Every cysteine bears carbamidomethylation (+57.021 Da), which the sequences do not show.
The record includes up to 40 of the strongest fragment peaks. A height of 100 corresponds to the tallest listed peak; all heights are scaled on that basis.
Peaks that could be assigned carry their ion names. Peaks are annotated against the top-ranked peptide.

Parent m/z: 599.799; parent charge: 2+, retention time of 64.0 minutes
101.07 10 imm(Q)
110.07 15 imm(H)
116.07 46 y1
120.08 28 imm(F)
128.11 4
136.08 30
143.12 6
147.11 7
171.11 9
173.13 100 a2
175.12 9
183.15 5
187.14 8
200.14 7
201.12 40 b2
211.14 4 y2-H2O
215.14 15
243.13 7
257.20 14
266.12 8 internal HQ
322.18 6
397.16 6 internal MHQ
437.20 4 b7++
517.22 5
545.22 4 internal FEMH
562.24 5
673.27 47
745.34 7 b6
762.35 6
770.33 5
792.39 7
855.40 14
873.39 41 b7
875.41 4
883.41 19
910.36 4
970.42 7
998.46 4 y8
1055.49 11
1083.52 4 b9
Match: TVFEMHQPIP
Confidence: fairly high
Could also be: nothing close
Formula: C55H83N13O15S | Share of listed intensity explained: 55% | Bonds covered: 4 of 9 | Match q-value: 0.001 | From protein: GH14707p (Dmel\CG10859, Q9VJY4) | Taxon: Drosophila melanogaster | Observed mass: 1197.583 Da | Residues whose order the peaks leave open: T1-V2, F3-H6, P8-I9

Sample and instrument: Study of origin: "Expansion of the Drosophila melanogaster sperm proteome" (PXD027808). The sample under study is from Drosophila melanogaster. Sperm in LDS buffer with reducing agent, 1D SDS-PAGE, in-gel trypsin digestion; nano C18 EASY-spray column, 120 min acetonitrile gradient; Q Exactive, data-dependent Top 20 MS/MS. Sample details: strain: w1118; material: sperm from seminal vesicles; time: 7 days old; medium: cornmeal medium. The proteins were cleaved with trypsin. The mass spectrometer used for acquisition was Q Exactive.